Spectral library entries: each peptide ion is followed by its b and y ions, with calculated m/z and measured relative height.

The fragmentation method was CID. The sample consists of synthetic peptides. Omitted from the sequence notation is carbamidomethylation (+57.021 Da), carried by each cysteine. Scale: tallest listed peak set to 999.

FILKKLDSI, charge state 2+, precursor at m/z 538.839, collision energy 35
219.134 197 y2
261.160 490 b2
288.174 36 y5++
334.161 28 y3
352.221 54 y6++
372.263 33 b6++
374.244 76 b3
408.763 444 y7++
447.245 87 y4
465.305 369 y8++
473.292 985 b8++
502.339 254 b4
575.340 203 y5
630.434 37 b5
703.435 280 y6
743.518 111 b6
816.519 999 y7
858.545 187 b7
929.603 46 y8
945.577 175 b8

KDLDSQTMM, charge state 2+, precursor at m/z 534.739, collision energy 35
150.058 8 y1
244.129 8 b2
280.140 4 b5++
281.099 199 y2
344.169 11 b6++
357.213 58 b3
382.146 116 y3
394.693 56 b7++
460.213 320 b8++
472.240 140 b4
510.205 81 y4
559.272 75 b5
597.237 75 y5
687.331 228 b6
712.264 35 y6
788.378 488 b7
825.348 22 y7
919.419 999 b8
940.375 3 y8

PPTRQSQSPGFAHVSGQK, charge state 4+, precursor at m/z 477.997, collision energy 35
138.089 1 y2++
147.113 16 y1
166.600 1 y3++
195.113 5 b2
210.116 1 y4++
219.122 1 y6+++
226.634 7 b4++
259.650 3 y5++
275.171 4 y2
296.160 6 b3
310.831 3 y9+++
328.180 80 y6++
332.193 13 y3
334.180 9 b6++
343.182 24 y10+++
363.698 27 y7++
372.193 11 y11+++
398.209 32 b7++
419.225 159 y4
437.233 18 y8++
441.725 52 b8++
443.890 5 y13+++
452.262 22 b4
464.565 300 b13+++
465.743 72 y9++
497.588 63 b14+++
514.270 94 y10++
518.293 154 y5
526.599 46 b15+++
538.610 10 y15+++
545.606 66 b16+++
557.786 54 y11++
572.292 80 y16+++
580.320 42 b5
592.296 57 b11++
604.643 999 y17+++
621.815 9 y12++
627.815 219 b12++
655.352 52 y6
665.331 5 y13++
667.352 8 b6
696.344 104 b13++
726.389 18 y7
729.360 4 y14++
745.879 15 b14++
789.395 3 b15++
795.411 8 b7
807.411 7 y15++
817.905 13 b16++
873.458 3 y8
882.443 12 b8
930.479 7 y9
1027.532 14 y10
1036.517 1 b10
1114.564 1 y11
1183.585 1 b11
1254.623 1 b12

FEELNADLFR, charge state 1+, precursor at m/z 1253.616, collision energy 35
406.161 32 b3
435.271 758 y3
519.245 29 b4
550.298 86 y4
621.336 76 y5
633.288 16 b5
704.325 45 b6
735.378 72 y6
819.352 69 b7
848.462 814 y7
932.436 52 b8
977.505 999 y8
1079.504 43 b9
1106.548 32 y9

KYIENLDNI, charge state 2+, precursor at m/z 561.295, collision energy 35
246.145 102 y2
292.166 35 b2
361.172 109 y3
381.213 41 b6++
405.250 134 b3
438.727 24 b7++
474.256 174 y4
495.748 999 b8++
534.292 414 b4
588.299 91 y5
648.335 82 b5
717.341 120 y6
761.419 175 b6
830.425 29 y7
876.446 189 b7
990.489 249 b8
993.489 65 y8

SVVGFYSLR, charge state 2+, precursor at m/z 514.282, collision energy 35
175.119 31 y1
187.108 323 b2
286.176 180 b3
288.203 50 y2
343.187 80 y5++
343.198 80 b4
371.698 7 y6++
375.235 127 y3
421.232 999 y7++
470.766 19 y8++
490.266 157 b5
538.298 381 y4
653.329 59 b6
685.367 187 y5
740.361 26 b7
742.388 706 y6
841.457 882 y7
853.445 11 b8
940.525 1 y8

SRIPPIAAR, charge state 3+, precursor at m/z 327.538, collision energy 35
159.100 53 y3++
175.119 40 y1
179.116 2 b3++
227.642 199 b4++
244.140 14 b2
246.156 102 y2
264.169 21 y5++
276.169 961 b5++
312.695 100 y6++
317.193 999 y3
332.711 164 b6++
357.224 163 b3
368.229 155 b7++
369.237 71 y7++
403.748 18 b8++
430.277 204 y4
447.288 3 y8++
454.277 58 b4
527.330 87 y5
551.330 10 b5
624.383 1 y6
664.414 25 b6

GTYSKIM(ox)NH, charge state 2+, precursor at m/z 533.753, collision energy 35
156.077 153 y1
159.076 28 b2
270.120 192 y2
322.140 35 b3
325.679 7 b6++
329.671 78 y5++
373.187 140 y6++
399.197 36 b7++
409.172 142 b4
417.155 220 y3
454.718 999 y7++
456.218 94 b8++
505.242 196 y8++
537.267 10 b5
650.351 160 b6
658.334 248 y5
745.366 521 y6
797.386 144 b7
908.429 169 y7
911.429 255 b8

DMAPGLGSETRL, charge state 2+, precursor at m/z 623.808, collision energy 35
247.075 71 b2
288.203 10 y2
318.112 89 b3
388.219 4 y7++
389.251 31 y3
415.165 8 b4
465.256 999 y9++
472.186 10 b5
500.775 307 y10++
518.293 22 y4
558.261 198 b11++
566.295 87 y11++
585.270 91 b6
605.325 114 y5
642.292 17 b7
662.347 135 y6
729.324 17 b8
775.431 22 y7
832.452 25 y8
858.366 55 b9
929.505 347 y9
959.414 11 b10
1000.542 36 y10
1115.515 12 b11
1131.583 1 y11

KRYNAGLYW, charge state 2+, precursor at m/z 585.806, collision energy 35
205.097 215 y1
285.203 38 b2
317.177 6 b5++
345.688 6 b6++
368.160 523 y2
402.230 82 b7++
448.267 48 b3
481.245 25 y3
483.761 999 b8++
538.266 20 y4
562.310 115 b4
609.303 19 y5
633.347 89 b5
690.368 85 b6
723.346 16 y6
803.452 788 b7
886.409 29 y7
966.516 402 b8
1042.510 39 y8